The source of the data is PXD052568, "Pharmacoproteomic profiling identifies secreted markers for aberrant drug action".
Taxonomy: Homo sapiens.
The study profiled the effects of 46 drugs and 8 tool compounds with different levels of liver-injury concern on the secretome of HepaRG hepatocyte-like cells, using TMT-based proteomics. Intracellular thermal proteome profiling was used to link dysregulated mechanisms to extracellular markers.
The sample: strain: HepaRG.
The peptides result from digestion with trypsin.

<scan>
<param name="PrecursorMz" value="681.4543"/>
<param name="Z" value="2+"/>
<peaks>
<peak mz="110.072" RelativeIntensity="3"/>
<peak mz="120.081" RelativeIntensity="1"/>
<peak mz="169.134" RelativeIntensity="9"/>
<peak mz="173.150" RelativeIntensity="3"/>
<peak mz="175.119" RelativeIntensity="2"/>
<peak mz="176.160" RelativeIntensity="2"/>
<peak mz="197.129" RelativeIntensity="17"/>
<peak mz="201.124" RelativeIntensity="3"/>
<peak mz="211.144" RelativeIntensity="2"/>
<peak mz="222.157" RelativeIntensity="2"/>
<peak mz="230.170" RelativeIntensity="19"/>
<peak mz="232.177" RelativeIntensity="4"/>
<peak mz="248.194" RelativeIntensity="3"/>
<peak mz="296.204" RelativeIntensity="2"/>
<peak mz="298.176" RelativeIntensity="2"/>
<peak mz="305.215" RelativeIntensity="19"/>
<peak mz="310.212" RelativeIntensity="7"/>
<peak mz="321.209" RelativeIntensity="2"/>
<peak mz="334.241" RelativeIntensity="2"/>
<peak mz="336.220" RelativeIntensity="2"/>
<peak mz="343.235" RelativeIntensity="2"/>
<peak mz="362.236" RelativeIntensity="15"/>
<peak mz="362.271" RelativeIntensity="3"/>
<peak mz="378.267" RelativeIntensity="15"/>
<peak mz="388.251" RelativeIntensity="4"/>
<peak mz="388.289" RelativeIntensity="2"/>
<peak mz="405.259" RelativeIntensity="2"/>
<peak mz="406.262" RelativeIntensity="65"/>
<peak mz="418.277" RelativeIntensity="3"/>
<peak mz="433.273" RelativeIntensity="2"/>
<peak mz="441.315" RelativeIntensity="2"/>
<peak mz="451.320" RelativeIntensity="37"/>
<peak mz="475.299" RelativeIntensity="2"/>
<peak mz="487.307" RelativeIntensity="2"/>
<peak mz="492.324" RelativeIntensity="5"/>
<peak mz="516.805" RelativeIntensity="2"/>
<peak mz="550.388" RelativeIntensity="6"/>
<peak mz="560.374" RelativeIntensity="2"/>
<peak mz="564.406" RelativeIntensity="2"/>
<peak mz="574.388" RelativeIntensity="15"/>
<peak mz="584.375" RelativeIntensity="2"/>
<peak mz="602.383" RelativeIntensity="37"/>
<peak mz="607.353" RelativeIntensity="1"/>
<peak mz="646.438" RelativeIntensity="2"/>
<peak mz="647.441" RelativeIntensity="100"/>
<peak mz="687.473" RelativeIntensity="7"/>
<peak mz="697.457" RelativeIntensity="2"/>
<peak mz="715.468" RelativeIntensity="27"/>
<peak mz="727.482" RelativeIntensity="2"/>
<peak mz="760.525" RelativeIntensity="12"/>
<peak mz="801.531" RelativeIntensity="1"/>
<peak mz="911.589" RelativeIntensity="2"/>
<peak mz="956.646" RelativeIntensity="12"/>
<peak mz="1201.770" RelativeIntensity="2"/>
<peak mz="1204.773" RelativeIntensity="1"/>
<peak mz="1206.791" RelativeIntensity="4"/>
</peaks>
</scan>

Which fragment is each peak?
mz,ion
451.32,y1
550.39,y2
647.44,y3
760.53,y4
956.65,y6
406.26,b1
602.38,b3
715.47,b4
911.59,b6
584.38,b3-H2O
697.46,b4-H2O
378.27,a1
574.39,a3
687.47,a4
169.13,int. PV-CO
197.13,int. PV
211.14,int. IP
310.21,int. PVI
305.22,tag ion

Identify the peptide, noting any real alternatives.
- (tmtpro)-TPVIPVK(tmtpro), probability 99%

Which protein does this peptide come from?
Protein MTSS 1 (MTSS1, O43312), residues 613 to 619.

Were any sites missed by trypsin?
Zero missed sites.

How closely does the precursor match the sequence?
Since the calculated m/z is 681.4542, the error works out to +0.1 ppm.

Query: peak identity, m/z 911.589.
m/z 911.589, ion b6, the first 6 residues (TPVIPV), charge 1+.